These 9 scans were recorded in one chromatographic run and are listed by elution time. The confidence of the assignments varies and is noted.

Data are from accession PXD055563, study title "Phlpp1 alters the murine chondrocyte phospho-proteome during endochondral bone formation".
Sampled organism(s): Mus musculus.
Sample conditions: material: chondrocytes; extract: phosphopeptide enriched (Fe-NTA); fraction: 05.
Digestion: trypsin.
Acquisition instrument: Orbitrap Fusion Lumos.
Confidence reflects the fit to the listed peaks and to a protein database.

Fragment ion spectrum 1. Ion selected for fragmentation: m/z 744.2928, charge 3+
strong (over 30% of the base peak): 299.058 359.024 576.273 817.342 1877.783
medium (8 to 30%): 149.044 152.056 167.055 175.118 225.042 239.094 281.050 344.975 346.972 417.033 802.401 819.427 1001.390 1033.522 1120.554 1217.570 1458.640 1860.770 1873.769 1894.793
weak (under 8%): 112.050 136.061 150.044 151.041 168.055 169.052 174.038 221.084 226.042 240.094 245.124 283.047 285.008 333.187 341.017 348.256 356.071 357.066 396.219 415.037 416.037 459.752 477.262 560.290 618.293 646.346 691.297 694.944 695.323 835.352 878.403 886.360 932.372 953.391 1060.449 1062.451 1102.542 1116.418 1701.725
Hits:
* (tmtpro)-GDRGEVDS(ph)N(deam)GS(ph)DGGEASR via the M+1 peak (0.90)
PTMs: a TMTpro tag on the N-terminus, phosphorylation on S8, deamidation on N9 and phosphorylation on S11 | Protein: Lysine-specific demethylase 3B (Kdm3b, Q6ZPY7)
Fragment assignments: 576.273 [y6], 817.342 [y9-H3PO4], 1217.570 [b9-H3PO4], 1033.522 [b7], 802.401 [b5-NH3], 175.118 [y1], 819.427 [b5], 333.187 [y3], 1102.542 [b8-H3PO4], 477.262 [b2], 932.372 [y10-H3PO4], 691.297 [y7], 459.752 [b6^2], 245.124 [y2-NH3]

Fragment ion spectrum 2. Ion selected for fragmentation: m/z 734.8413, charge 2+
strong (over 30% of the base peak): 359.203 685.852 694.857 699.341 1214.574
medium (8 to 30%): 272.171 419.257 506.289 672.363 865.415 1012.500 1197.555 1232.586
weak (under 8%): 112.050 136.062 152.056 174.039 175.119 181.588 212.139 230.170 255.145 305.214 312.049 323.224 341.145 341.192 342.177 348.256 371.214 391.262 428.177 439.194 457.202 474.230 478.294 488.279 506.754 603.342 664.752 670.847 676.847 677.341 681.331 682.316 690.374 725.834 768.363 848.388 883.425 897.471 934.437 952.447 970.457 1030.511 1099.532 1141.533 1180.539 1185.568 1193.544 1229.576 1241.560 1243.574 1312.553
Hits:
* (tmtpro)-NSPS(ph)PQDSPR (0.99)
PTMs: a TMTpro tag on the N-terminus and phosphorylation on S4 | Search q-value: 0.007 | Protein: Nuclear factor 1 C-type (Nfic, P70255)
Fragment assignments: 685.852 [precursor-H3PO4^2], 699.341 [y6], 359.203 [y3], 672.363 [b4-H3PO4], 865.415 [y8-H3PO4], 506.289 [b2], 419.257 [b1], 1012.500 [b7-H3PO4], 272.171 [y2], 175.119 [y1], 255.145 [y2-NH3], 478.294 [a2], 952.447 [y9-H3PO4], 474.230 [y4], 305.214 [whole tag], 681.331 [y6-H2O], 488.279 [b2-H2O], 342.177 [y3-NH3], 1099.532 [b8-H3PO4], 341.192 [y3-H2O], 682.316 [y6-NH3], 725.834 [precursor-H2O^2], 768.363 [y7-H3PO4], 897.471 [b6-H3PO4], 428.177 [internal PQDS], 341.145 [internal PQD], 457.202 [y4-NH3], 603.342 [b3], 391.262 [a1]

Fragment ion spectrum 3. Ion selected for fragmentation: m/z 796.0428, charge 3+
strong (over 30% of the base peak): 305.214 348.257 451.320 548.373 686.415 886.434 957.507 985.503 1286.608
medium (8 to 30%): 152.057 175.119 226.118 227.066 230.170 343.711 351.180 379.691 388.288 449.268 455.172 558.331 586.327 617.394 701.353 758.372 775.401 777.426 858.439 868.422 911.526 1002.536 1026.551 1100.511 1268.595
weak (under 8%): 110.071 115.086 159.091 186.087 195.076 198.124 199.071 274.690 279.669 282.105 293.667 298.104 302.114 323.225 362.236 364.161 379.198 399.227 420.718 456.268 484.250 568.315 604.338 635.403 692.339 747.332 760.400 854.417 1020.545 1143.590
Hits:
* (tmtpro)-GSHN(deam)GQVWDPQC(cam)S(ph)PK(tmtpro) (0.90)
PTMs: a TMTpro tag on the N-terminus, deamidation on N4, carbamidomethylation on C12, phosphorylation on S13 and a TMTpro tag on K15 | Protein: Lysine-specific demethylase 2A (Kdm2a, P59997)
Fragment assignments: 886.434 [b6], 548.373 [y2], 1286.608 [b9], 451.320 [y1], 985.503 [b7], 957.507 [a7], 305.214 [whole tag], 586.327 [b3], 777.426 [y4-H3PO4], 858.439 [a6], 1100.511 [y6], 868.422 [b6-H2O], 701.353 [b4], 226.118 [internal PQ], 1002.536 [y6-H3PO4], 617.394 [y3-H3PO4], 379.691 [b5^2], 351.180 [b4^2], 1268.595 [b9-H2O], 449.268 [b2], 558.331 [a3], 758.372 [b5], 110.071 [imm. H], 302.114 [internal WD], 362.236 [b1], 186.087 [internal GQ], 293.667 [b3^2], 692.339 [b10^2], 274.690 [y2^2], 568.315 [b3-H2O], 198.124 [internal PQ-CO], 159.091 [imm. W], 484.250 [b7-H2O^2]

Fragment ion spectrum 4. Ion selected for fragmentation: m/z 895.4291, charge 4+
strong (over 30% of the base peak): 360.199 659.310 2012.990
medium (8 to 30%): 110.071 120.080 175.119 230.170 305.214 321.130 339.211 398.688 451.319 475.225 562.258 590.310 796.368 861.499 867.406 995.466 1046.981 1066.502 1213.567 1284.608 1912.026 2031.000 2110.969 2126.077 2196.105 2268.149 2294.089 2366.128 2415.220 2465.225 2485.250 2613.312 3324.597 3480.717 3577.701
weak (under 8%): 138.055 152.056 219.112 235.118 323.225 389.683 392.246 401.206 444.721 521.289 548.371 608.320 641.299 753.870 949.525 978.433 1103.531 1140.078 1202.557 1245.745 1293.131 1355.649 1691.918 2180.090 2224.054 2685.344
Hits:
* (tmtpro)-SESPNS(ph)QADVGRPLSGSGIAAFAQAHPSN(deam)GQR (0.90)
PTMs: a TMTpro tag on the N-terminus, phosphorylation on S6 and deamidation on N29 | Protein: Serine/threonine-protein kinase LATS1 (Lats1, Q8BYR2)
Fragment assignments: 659.310 [y6], 360.199 [y3], 2012.990 [b18-H3PO4], 590.310 [b3-H2O], 110.071 [imm. H], 2268.149 [b21-H3PO4], 867.406 [y8], 2110.969 [b18], 796.368 [y7], 475.225 [y4], 120.080 [imm. F], 1066.502 [y10], 2366.128 [b21], 175.119 [y1], 2126.077 [b19-H3PO4], 1213.567 [y11], 995.466 [y9], 2415.220 [b22-H3PO4], 398.688 [y7^2], 305.214 [whole tag], 1046.981 [b18-H2O^2], 2465.225 [y25], 562.258 [y5], 1284.608 [y12], 1355.649 [y13], 2180.090 [y22], 2224.054 [b19], 521.289 [b2], 1103.531 [b19-H2O^2], 2685.344 [b25-H3PO4], 389.683 [y7-H2O^2], 608.320 [b3], 1202.557 [b9-H3PO4], 219.112 [internal AF], 641.299 [y6-H2O], 392.246 [b1], 978.433 [y9-NH3], 1140.078 [y23^2], 235.118 [internal HP]

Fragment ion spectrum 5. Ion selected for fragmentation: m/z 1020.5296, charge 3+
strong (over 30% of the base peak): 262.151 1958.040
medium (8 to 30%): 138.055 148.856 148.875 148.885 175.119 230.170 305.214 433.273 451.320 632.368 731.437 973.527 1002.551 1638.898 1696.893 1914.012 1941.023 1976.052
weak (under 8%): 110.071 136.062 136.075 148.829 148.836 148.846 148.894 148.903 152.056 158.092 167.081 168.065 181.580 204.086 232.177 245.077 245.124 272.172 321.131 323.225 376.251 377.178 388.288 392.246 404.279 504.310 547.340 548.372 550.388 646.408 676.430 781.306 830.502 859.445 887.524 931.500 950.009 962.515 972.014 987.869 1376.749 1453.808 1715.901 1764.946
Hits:
* (tmtpro)-QAQVVGDPPGSPS(ph)PVQRPTTLALDSR via the M+2 peak (0.65)
* (tmtpro)-QAQVVGDPPGS(ph)PSPVQRPTTLALDSR via the M+2 peak (0.30)
Protein: Unconventional myosin-IXb (Myo9b, Q9QY06)
Fragment assignments (best match): 1958.040 [y19-H3PO4], 262.151 [y2], 1002.551 [b7], 632.368 [b3], 433.273 [b1], 175.119 [y1], 731.437 [b4], 305.214 [whole tag], 973.527 [y9], 504.310 [b2], 1453.808 [y13], 830.502 [b5], 158.092 [y1-NH3], 377.178 [y3], 887.524 [b6], 245.124 [y2-NH3]

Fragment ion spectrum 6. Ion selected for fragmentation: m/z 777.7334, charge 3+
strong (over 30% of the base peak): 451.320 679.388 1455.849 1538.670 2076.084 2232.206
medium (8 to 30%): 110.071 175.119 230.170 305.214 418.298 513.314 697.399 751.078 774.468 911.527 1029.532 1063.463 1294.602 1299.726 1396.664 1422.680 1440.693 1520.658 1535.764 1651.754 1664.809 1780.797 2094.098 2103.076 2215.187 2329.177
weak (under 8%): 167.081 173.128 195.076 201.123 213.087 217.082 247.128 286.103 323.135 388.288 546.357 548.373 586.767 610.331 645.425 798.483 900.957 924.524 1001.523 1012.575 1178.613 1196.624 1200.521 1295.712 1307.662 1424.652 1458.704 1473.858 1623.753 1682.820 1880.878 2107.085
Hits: no peptide assigned

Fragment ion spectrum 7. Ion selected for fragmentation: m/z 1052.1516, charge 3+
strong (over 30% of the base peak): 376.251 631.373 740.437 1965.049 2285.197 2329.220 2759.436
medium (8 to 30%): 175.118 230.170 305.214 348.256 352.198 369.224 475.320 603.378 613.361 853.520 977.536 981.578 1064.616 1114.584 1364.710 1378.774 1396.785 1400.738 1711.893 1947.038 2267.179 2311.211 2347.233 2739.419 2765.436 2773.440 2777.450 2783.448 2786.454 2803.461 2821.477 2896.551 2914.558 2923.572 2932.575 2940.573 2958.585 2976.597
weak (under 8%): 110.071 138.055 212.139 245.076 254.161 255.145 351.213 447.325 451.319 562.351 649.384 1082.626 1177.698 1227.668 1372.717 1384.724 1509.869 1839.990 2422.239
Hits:
* (tmtpro)-AVQHLQTISNLSENQAS(ph)EEEDELGE (0.85)
* (tmtpro)-AVQHLQTISNLS(ph)ENQASEEEDELGE (0.05)
PTMs: a TMTpro tag on the N-terminus and phosphorylation on S17 | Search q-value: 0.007 | Protein: Protein phosphatase 1 regulatory subunit 1B (Ppp1r1b, Q60829)
Fragment assignments (best match): 376.251 [b1], 740.437 [b4], 475.320 [b2], 603.378 [b3], 981.578 [b6], 1064.616 [b7-H2O], 853.520 [b5], 305.214 [whole tag], 348.256 [a1], 1396.785 [b10], 1378.774 [b10-H2O], 1082.626 [b7], 1509.869 [b11], 110.071 [imm. H], 1177.698 [b8-H2O], 447.325 [a2], 1839.990 [b14]

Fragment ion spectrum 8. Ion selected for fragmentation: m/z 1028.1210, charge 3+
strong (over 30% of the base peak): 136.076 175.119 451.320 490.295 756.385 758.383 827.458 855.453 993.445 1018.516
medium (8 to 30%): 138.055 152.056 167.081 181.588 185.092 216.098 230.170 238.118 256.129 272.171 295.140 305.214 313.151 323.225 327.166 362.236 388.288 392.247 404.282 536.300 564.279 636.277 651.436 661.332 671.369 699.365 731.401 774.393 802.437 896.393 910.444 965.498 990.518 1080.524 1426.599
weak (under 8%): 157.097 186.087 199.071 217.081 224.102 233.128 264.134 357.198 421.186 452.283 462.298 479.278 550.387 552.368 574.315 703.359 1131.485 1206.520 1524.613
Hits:
* (tmtpro)-SSGYGVYPSQLNGYGSS(ph)PPYSQMDR via the M+1 peak (0.50)
* (tmtpro)-SSGYGVYPSQLN(deam)GY(ph)GSSPPYSQMDR (0.25)
* (tmtpro)-SSGYGVYPSQLNGYGS(ph)SPPYSQMDR via the M+1 peak (0.10)
Protein: Epidermal growth factor receptor kinase substrate 8 (Eps8, Q08509)
Fragment assignments (best match): 756.385 [b5], 993.445 [y8], 855.453 [b6], 136.076 [imm. Y], 1018.516 [b7], 827.458 [a6], 175.119 [y1], 896.393 [y7], 305.214 [whole tag], 295.140 [internal PSQ-H2O], 313.151 [internal PSQ], 699.365 [b4], 636.277 [y5], 536.300 [b3], 392.247 [b1], 990.518 [a7], 1426.599 [y13-H3PO4], 167.081 [internal PS-H2O], 185.092 [internal PS], 671.369 [a4], 216.098 [internal SQ], 157.097 [internal GV], 1206.520 [y11-H3PO4], 421.186 [y3], 479.278 [b2]

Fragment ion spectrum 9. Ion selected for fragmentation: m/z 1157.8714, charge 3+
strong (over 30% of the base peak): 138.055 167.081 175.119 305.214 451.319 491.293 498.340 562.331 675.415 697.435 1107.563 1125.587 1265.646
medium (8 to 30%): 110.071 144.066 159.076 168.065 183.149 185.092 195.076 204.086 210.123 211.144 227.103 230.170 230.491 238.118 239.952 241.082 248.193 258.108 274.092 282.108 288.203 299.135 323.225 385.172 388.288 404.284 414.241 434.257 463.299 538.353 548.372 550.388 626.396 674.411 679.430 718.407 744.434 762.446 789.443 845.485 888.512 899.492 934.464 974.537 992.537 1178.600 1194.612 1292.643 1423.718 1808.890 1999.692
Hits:
* (tmtpro)-WALSTEDANASDPSAEGTAS(ph)PESDAQPLIR via the M+1 peak (0.99)
PTMs: a TMTpro tag on the N-terminus and phosphorylation on S20 | Protein: Cytospin-B (Specc1, Q5SXY1)
Fragment assignments: 498.340 [y4], 1125.587 [y10], 675.415 [b3], 697.435 [y6], 562.331 [b2], 175.119 [y1], 491.293 [b1], 1107.563 [b7], 1265.646 [y12-H3PO4], 167.081 [internal PS-H2O], 305.214 [whole tag], 762.446 [b4], 899.492 [y8], 1194.612 [y11-H3PO4], 185.092 [internal PS], 1423.718 [y14-H3PO4], 992.537 [b6], 159.076 [internal AS], 1292.643 [b9], 1178.600 [b8], 211.144 [internal PL], 845.485 [b5-H2O], 463.299 [a1], 183.149 [internal PL-CO], 288.203 [y2], 258.108 [internal AEG], 744.434 [b4-H2O], 626.396 [y5], 385.172 [internal PSAE], 227.103 [internal PE]